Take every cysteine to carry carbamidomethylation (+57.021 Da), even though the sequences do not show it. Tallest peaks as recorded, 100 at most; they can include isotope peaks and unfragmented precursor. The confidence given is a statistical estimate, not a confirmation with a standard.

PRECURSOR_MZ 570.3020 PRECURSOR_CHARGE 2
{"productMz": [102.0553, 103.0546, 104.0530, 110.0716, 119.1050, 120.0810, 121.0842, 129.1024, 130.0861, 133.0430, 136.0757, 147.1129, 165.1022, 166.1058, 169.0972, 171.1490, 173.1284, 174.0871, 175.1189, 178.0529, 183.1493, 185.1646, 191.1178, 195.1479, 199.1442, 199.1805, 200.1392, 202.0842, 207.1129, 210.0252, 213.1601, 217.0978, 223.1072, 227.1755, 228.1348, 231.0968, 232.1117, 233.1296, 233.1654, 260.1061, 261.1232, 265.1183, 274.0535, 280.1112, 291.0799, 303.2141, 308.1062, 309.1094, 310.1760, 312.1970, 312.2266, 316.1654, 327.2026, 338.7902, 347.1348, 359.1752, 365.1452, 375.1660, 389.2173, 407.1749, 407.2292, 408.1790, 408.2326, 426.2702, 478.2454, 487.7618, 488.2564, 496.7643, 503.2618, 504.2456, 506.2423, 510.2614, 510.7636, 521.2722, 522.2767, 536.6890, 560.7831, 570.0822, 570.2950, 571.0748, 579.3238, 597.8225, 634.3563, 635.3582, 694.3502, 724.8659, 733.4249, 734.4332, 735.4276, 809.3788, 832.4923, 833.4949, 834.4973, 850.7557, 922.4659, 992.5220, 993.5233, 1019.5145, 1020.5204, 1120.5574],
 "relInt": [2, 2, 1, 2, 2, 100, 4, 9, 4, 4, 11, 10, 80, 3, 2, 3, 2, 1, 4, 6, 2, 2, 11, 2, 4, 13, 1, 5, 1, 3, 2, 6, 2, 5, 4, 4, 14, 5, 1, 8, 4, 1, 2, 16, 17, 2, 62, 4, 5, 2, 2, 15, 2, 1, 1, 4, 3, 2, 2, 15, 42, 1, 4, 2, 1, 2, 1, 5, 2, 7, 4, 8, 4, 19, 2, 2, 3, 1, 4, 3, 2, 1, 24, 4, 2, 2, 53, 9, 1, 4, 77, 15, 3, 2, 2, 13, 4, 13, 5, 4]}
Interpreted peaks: 120.0810 Imm-F, 832.4923 y7, 308.1062 b2, 733.4249 y6, 407.2292 y3, 634.3563 y5, 521.2722 y4, 280.1112 a2, 407.1749 b3, 833.4949 y7 iso1, 232.1117 int(CV-CO), 992.5220 y8, 136.0757 Imm-Y, 147.1129 y1, 129.1024 y1-H2O, 734.4332 y6 iso1, 260.1061 int(CV), 504.2456 y4-NH3, 310.1760 y2, 496.7643 y8^2, 233.1296 int(PY-CO), 133.0430 Imm-C(cam), 408.2326 y3 iso1, 199.1442 int(VV), 228.1348 int(IN), 359.1752 int(CVV), 309.1094 b2 iso1, 130.0861 y1-NH3, 121.0842 Imm-F iso1, 635.3582 y5 iso1, 993.5233 y8 iso1, 506.2423 b4, 261.1232 int(PY), 171.1490 int(VV-CO), 834.4973 y7 iso2, 426.2702 int(VVIN), 522.2767 y4 iso1, 503.2618 y4-H2O, 375.1660 int(NPY), 327.2026 int(VIN), 389.2173 y3-H2O, 312.2266 int(VVI), 213.1601 int(VI), 185.1646 int(VI-CO), 408.1790 b3 iso1, 488.2564 y8-NH3^2, 478.2454 a4, 200.1392 int(IN-CO)
Interpretation: FCVVINPYK, probability 0.99
Molecular formula: C54H82N12O13S | Precursor error: +4.3 ppm | Backbone bonds with an ion: 8 of 8

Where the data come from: Sample source (organism): Homo sapiens. Sample details: strain: HUVEC; material: endothelial cell lysate immunoprecipitate; treatment: VEGF; time: 60 min; method: nanoLC-MS/MS Q Exactive, label-free DDA. Spectra were acquired by HCD fragmentation.